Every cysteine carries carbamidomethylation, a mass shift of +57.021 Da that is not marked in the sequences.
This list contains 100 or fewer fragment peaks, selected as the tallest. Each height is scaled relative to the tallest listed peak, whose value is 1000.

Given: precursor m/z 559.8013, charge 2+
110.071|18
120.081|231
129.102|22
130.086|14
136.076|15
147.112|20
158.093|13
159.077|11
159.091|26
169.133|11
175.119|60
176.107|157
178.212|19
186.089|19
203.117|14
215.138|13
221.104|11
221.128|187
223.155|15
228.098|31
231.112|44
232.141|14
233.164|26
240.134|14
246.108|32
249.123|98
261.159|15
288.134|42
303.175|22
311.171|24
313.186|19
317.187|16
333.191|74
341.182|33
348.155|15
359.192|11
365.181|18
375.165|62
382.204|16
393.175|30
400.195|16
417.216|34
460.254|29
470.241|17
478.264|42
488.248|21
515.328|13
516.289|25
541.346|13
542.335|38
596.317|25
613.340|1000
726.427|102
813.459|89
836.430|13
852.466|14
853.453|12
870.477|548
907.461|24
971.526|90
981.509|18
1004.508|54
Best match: FTGSLPVNAGR
How sure: 0.99
PTMs: none | Chemical formula: C49H79N15O15 | Precursor mass error: +0.0 ppm | Share of listed intensity explained: 77% | Order taken from the database: none
Peak assignments:
m/z 120.081: immonium F
m/z 158.093: y1-NH3+
m/z 159.077: int TG
m/z 175.119: y1+
m/z 221.128: a2+
m/z 228.098: int TGS-H2O
m/z 231.112: b2-H2O+
m/z 232.141: y2+
m/z 246.108: int TGS
m/z 249.123: b2+
m/z 288.134: b3-H2O+
m/z 303.175: y3+
m/z 311.171: int PVN
m/z 359.192: int TGSL
m/z 365.181: a4+
m/z 375.165: b4-H2O+
m/z 393.175: b4+
m/z 400.195: y4-NH3+
m/z 417.216: y4+
m/z 488.248: b5-H2O+
m/z 516.289: y5+
m/z 596.317: y6-NH3+
m/z 613.340: y6+
m/z 726.427: y7+
m/z 813.459: y8+
m/z 852.466: y9-H2O+
m/z 853.453: y9-NH3+
m/z 870.477: y9+
m/z 971.526: y10+

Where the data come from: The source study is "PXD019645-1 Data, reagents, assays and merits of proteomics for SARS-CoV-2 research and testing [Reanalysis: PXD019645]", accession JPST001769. Protease for the digest: trypsin. Spectra from Orbitrap Fusion Lumos.